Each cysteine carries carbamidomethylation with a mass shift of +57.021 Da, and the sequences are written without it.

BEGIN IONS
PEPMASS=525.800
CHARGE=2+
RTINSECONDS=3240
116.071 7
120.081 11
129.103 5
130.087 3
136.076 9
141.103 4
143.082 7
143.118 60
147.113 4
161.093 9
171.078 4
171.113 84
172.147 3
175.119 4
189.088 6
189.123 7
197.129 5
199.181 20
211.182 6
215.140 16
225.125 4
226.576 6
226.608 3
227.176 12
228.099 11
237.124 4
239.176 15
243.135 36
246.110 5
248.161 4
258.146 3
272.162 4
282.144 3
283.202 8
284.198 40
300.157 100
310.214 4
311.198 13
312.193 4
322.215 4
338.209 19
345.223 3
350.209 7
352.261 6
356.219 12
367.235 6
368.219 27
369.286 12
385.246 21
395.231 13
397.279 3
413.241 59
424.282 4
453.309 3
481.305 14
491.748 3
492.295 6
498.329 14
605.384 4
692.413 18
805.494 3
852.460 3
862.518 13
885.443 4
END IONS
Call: STGLSLFLGR (prob. 90%)
Mods: none
Calculated mass: 1049.5869 Da
Intensity explained: 12%
Backbone bonds with an ion: 7 of 9
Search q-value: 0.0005
Measured neutral mass: 1049.585 Da
Peptide ends: one end was not made by the enzyme
Order not shown by the fragments: S1-T2, L8-G9
Ion assignments:
imm. F: 120.081
a2: 161.093
b2-H2O: 171.078
y1: 175.119
b2: 189.088
b3-H2O: 228.099
b3: 246.110
y3: 345.223
y4: 492.295
y5: 605.384
y6: 692.413
y7: 805.494
y8: 862.518

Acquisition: Sample: Arabidopsis thaliana. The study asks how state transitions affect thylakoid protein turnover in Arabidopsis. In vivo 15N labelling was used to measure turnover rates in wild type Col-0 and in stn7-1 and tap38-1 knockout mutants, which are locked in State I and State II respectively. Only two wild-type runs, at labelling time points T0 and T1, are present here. The sample: strain: Col-0; genotype: wild type; treatment: 15N metabolic labelling. Proteins were cut into peptides with trypsin. The peptide ions were fragmented by HCD; the mass spectrometer was Orbitrap Exploris 240.